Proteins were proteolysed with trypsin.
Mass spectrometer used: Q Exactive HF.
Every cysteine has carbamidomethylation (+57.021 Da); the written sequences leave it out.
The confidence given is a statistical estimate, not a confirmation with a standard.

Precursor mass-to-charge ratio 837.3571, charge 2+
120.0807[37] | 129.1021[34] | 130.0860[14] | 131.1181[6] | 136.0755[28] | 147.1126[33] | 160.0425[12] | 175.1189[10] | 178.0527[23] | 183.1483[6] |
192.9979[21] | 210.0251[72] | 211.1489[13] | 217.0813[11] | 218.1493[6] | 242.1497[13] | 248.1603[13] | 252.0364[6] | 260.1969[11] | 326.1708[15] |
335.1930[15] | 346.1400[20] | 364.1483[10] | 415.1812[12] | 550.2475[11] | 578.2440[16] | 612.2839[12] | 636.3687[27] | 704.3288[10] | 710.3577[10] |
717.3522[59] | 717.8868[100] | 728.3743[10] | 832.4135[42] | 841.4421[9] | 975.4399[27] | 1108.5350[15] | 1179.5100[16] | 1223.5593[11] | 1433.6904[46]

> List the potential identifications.
DTFMGFHCGNTASTK
Certainty: 99%

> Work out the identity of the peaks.
120.0807	imm(F)
129.1021	y1-H2O
130.0860	y1-NH3
147.1126	y1
217.0813	b2
248.1603	y2
335.1930	y3
346.1400	b3-H2O
364.1483	b3
975.4399	y9
1179.5100	y11
Likely also present: LQPLDFKENAEQSR, charge 2, m/z 837.93; its peaks: y1 175.1189, b2 242.1497, y6 704.3288, y9 1108.5350, y10 1223.5593, y12 1433.6904